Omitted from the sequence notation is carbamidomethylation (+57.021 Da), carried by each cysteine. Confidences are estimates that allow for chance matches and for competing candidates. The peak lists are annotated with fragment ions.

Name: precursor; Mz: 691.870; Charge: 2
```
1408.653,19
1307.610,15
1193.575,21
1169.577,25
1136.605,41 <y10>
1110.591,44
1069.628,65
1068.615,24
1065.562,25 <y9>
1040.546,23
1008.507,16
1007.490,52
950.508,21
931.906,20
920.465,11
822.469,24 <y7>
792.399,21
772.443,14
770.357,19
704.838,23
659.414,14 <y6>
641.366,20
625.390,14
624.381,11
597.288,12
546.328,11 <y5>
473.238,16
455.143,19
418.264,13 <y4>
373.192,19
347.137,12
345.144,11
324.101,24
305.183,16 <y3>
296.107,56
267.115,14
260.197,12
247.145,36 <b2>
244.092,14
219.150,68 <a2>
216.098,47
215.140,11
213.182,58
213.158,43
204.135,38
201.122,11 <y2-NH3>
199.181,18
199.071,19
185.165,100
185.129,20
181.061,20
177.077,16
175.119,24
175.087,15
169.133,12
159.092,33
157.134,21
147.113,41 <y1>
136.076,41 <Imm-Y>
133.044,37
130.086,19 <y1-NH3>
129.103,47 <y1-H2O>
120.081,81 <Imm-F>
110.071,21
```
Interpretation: VFADQYLQLSAK
P(correct): 99%
Mods: none
Intensity explained: 28%
Backbone bonds with an ion: 8 of 11
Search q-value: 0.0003
Organism: Danio rerio
Measured neutral mass: 1381.725 Da

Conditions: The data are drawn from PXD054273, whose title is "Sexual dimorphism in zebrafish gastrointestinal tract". Organism: Danio rerio. Experimental condition: material: gastrointestinal tract. Protease for the digest: trypsin. Instrument: Q Exactive HF, HCD.